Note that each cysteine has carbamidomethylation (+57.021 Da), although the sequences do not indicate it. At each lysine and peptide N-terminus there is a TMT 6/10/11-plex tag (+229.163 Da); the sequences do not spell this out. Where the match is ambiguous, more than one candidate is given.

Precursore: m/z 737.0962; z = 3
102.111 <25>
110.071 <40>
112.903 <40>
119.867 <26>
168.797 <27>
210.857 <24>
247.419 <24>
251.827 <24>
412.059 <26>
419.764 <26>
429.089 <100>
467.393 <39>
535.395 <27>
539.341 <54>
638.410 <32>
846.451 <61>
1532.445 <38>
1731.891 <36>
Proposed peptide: TDSEIALLEGLTVVYK - 90%
Modified residues: only the fixed ones
Explained intensity: 26%
Bonds covered: 4 of 15
Source protein: Coatomer subunit zeta (Copz1, A0A8I6GK73)
Observed mass: 2208.267 Da
Peak identities: 846.451 (b6), 539.341 (y2), 638.410 (y3), 419.764 (y5++)

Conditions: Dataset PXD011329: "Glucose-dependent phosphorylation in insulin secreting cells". Sample origin: Rattus norvegicus. Conditions of this sample: strain: INS-1E; material: cell lysate; medium: Krebs-Ringer bicarbonate HEPES buffer; multiplexed conditions: high glucose 16.7 mM and low glucose 2.5 mM at 5, 30 and 60 min. The protease here was trypsin. The mass spectrometer was LTQ Orbitrap Elite.